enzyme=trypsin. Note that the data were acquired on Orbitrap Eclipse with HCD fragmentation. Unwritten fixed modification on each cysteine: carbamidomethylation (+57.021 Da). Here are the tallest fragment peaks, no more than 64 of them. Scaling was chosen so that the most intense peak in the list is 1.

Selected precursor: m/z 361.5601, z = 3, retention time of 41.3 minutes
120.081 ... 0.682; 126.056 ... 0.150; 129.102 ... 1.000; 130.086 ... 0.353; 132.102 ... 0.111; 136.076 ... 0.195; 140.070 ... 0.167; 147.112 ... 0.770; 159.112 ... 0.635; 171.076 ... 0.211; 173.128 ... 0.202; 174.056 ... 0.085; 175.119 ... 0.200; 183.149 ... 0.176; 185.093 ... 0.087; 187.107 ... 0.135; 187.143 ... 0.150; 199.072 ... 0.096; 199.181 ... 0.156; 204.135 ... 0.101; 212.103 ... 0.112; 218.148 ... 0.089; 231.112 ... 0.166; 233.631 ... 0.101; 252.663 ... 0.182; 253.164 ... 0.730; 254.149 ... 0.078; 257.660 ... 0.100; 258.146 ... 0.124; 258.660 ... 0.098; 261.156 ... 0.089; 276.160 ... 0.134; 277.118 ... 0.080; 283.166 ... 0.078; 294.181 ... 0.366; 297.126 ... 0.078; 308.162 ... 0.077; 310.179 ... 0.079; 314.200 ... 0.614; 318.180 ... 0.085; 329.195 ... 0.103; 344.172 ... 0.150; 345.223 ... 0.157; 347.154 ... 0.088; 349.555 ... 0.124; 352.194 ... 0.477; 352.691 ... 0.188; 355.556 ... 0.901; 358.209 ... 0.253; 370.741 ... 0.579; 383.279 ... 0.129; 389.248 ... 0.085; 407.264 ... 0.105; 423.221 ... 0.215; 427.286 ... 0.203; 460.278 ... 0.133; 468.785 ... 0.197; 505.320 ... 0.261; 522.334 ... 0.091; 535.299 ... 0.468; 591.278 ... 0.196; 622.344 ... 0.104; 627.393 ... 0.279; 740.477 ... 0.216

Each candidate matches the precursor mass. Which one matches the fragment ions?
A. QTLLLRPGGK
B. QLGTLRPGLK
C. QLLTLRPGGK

QTLLLRPGGK (A).

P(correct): 99%
Peak annotations: 129.102 -> y1-H2O+; 355.556 -> prec-H2O+++; 147.112 -> y1+; 314.200 -> y6++; 370.741 -> y7++; 130.086 -> y1-NH3+; 627.393 -> y6+; 358.209 -> y4+; 740.477 -> y7+; 427.286 -> y8++; 468.785 -> b9++; 187.107 -> y2-NH3+; 460.278 -> b9-NH3++; 383.279 -> LLR internal; 212.103 -> b2-H2O+; 204.135 -> y2+; 257.660 -> y5++; 261.156 -> y3+